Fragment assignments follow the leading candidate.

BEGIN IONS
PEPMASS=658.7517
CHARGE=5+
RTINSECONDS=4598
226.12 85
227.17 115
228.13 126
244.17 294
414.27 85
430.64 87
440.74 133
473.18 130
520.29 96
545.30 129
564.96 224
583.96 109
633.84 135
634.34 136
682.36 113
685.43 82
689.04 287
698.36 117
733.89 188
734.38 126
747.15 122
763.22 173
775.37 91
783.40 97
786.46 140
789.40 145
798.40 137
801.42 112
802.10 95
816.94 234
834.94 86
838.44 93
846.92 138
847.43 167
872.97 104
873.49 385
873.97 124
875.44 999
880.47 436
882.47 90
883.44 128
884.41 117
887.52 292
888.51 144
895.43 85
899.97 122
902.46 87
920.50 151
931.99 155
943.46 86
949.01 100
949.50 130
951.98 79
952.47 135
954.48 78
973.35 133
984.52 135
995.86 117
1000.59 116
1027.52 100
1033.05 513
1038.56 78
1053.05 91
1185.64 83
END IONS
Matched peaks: y4 (414.27); y5 +M (545.30); y6 +H (682.36); y8 +PT (880.47); y8(2+) (440.74); y14(2+) (834.94); y16(2+) +VE (949.01); y17(2+) +A (984.52); y18(2+) +P (1033.05); y18(3+) (689.04); y21(3+) +HSI (801.42)
Best candidate: GTFGGNIIQHSIPAVELRQPFFPTHMGPIK - 90%
PTMs: none
Monoisotopic mass: 3288.7230 Da
Mass error: -0.3 ppm
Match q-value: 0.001
From protein: Transcription initiation factor TFIID subunit 1 (Taf1, Q80UV9)
Taxon: Mus musculus
Neutral mass: 3288.722 Da
Stretches of unproven order: G1-Q9, H10-I12, V15-E16, L17-F22, P23-T24, G27-K30

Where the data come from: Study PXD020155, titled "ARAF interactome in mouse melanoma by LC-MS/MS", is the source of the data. Biological source: Mus musculus. The sample: strain: NRAS-mutated mouse melanoma cells; material: cultured melanoma cells; medium: HAM F-12 with 10% fetal bovine serum; extract: anti-ARAF immunoprecipitation, on-bead tryptic digest. Cleavage enzyme: trypsin. The fragmentation method was HCD, and the measurements were made on Q Exactive HF-X.